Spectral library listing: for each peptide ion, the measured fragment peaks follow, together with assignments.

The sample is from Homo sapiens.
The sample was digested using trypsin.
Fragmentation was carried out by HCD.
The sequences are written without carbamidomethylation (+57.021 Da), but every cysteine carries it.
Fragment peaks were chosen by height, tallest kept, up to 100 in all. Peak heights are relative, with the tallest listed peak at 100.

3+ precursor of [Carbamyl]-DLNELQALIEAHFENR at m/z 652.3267
120.081 17 imm(F)
129.102 17
130.086 6
131.045 12 a1
131.118 7
133.086 7
136.076 9
147.113 11
155.082 6
157.134 9 internal AL-CO
159.040 12 b1
172.109 9 internal QA-CO
175.119 15 y1
182.092 9
183.113 15
185.129 10 internal AL
199.181 40 internal LI-CO
200.103 12 internal QA
200.139 6 internal LN-CO
201.124 60
211.108 7
215.139 13 internal EL-CO
216.098 15 internal NE-CO
225.124 10 internal EL-H2O
226.082 17 internal NE-H2O
226.119 13
227.103 9
227.176 20 internal LI
228.134 33 internal LN
229.118 19
242.150 26 internal LQ
243.135 12 internal EL
244.093 48 internal NE
244.129 7 a2
272.124 23 b2
289.162 32 y2
295.176 6
296.161 9
298.212 5 internal ALI
312.156 11
313.187 45 internal LQA
323.136 10
329.182 6
338.147 7 internal EAH
340.150 20
341.143 6
343.161 12
351.670 14 y5²⁺
353.182 15 internal ELQ-H2O
355.112 6
356.217 5 internal LIE
357.177 44 internal LNE
368.159 7 b3-H2O
369.140 8 b3-NH3
371.192 8 internal ELQ
381.250 7
386.168 15 b3
387.189 11 y6²⁺
392.215 5
409.173 6
409.244 8
418.205 18 y3
424.219 12
425.240 15
426.271 9 internal LQAL
427.255 5 internal ALIE
442.229 8 internal ELQA
442.704 7 y7-H2O²⁺
451.710 11 y7²⁺
468.208 4
472.202 5
498.183 5 b4-NH3
508.252 20 y8²⁺
515.210 18 b4
537.303 5
539.246 8
540.266 5
555.310 6
556.273 8
564.794 13 y9²⁺
565.271 41 y4
600.311 17 y10²⁺
621.363 5
655.335 10 y11-H2O²⁺
655.831 21 y11-NH3²⁺
664.339 8 y11²⁺
685.305 6 y5-NH3
702.332 54 y5
773.369 63 y6
848.486 10
884.397 8 y7-H2O
902.412 100 y7
977.533 7
1015.496 82 y8
1025.481 5
1076.601 10
1128.580 48 y9
1199.617 61 y10
1310.647 7 y11-NH3
1327.679 17 y11
Confidence: firm, 99%

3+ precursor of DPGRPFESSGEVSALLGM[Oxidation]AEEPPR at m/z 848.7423
112.088 1 imm(R-NH3)
115.087 2
116.072 1
120.081 2 imm(F)
129.103 17
136.076 1
147.114 2
155.082 1 internal PG
157.109 1 y1-H2O
158.093 2 y1-NH3
159.077 1 internal SA
169.134 1
175.120 30 y1
183.114 1
187.072 4 internal GE
195.114 1 internal PP
201.124 2
205.065 1 internal GM[Oxidation]
212.140 4
217.136 4 internal PF-CO
226.155 1
239.114 1
240.134 1
244.167 3
245.129 4 internal PF
255.145 3 y2-NH3
259.093 1 internal EE
260.198 1
270.157 1
272.174 6 y2
274.104 1 internal SGE
309.194 2
311.183 17 internal PGR
333.202 1
338.182 1
341.146 1
351.215 9 y3-H2O
352.195 5 y3-NH3
360.200 1
369.225 100 y3
374.173 3 internal PFE
425.203 1
426.210 4 b4
480.258 4 y4-H2O
498.268 10 y4
580.255 1 b11²⁺
580.757 1 b11²⁺ M+1
590.281 1
604.331 1
609.301 1 y5-H2O
627.313 6 y5
656.358 1
661.352 3
664.297 2 b13-H2O²⁺
681.346 2
684.346 5 internal PGRPFE
698.348 9 y6
754.369 1
764.907 1
765.875 1
771.378 1 a7
774.433 2
781.388 5 y7-CH4SO
782.381 1
799.379 3 b7
831.467 2
838.409 21 y8-CH4SO
845.390 4 y7
887.525 1
902.409 18 y8
904.401 3
951.484 6
982.487 1
1015.494 5 y9
1044.482 5
1064.582 1 y10-CH4SO
1128.594 1
1143.555 3
1144.540 1
1159.507 3 b11
1160.533 1
1299.560 2
1301.592 1
1340.754 9
1341.741 6
1414.693 1
1416.636 1 b14
1529.763 1
2531.726 1
Confidence: firm, 99%